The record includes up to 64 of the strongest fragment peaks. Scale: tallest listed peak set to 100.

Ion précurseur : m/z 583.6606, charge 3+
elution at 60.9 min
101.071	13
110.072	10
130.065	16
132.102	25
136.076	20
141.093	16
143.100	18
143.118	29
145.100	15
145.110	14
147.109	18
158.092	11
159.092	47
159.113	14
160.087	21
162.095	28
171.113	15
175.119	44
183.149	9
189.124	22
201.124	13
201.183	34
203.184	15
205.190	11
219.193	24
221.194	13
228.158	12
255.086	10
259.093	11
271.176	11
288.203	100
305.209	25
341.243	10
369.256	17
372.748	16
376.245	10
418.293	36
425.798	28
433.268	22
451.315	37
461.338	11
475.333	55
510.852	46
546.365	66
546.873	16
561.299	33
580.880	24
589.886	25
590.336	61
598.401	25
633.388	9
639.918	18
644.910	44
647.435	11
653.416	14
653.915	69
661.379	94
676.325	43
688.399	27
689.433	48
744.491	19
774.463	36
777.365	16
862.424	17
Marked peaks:
y1-NH3	158.09
y1	175.12
y2-NH3	271.18
y2	288.20
cleaved tag	305.21
b1	418.29
y5	561.30
b3	590.34
a4	633.39
b4	661.38
y6	676.33
b5	774.46
y8	862.42
Rank 1: [iTRAQ8plex]-LGDAILSVN[Deamidated]GTDLR
Certainty: confident, 99%
Chemical formula: C68[13C]7H129N20[15N]O26
Precursor mass error: -1.3 ppm
Cleavages seen: 9 of 13
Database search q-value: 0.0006
Protein match: Beta-2-syntrophin (SNTB2, Q13425)
Residues: 159-172
Order taken from the database: G2-D3, S7-V8, G10-D12

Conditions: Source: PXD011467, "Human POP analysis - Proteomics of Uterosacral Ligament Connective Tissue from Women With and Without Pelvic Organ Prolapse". Sample organism: Homo sapiens. Recorded for this sample: material: uterosacral ligament connective tissue. The digestion used trypsin. MS instrument: Q Exactive.